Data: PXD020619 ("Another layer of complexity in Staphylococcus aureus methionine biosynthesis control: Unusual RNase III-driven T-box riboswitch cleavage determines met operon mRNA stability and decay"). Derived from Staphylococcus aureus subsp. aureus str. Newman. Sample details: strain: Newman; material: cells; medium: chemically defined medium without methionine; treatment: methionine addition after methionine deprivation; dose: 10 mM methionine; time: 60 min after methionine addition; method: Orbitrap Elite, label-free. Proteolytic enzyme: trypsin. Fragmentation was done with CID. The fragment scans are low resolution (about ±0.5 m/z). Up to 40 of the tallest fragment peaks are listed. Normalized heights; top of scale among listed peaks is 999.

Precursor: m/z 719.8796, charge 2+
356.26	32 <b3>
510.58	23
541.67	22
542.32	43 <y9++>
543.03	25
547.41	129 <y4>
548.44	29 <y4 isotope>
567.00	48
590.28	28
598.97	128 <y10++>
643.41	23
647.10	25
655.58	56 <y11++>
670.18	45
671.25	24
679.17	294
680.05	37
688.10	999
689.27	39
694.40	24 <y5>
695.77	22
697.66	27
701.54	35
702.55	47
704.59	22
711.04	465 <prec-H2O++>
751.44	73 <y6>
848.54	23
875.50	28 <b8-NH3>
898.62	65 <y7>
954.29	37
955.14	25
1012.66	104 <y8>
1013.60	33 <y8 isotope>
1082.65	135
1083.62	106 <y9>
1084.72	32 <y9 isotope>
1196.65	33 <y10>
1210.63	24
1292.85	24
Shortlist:
1. ELLANFGM(ox)PFRK (99%)
Theoretical neutral mass: 1437.7439 Da
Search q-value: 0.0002
From protein: Large ribosomal subunit protein uL5 (rplE, A6QJ80)
Organism: Staphylococcus aureus
Measured neutral mass: 1437.745 Da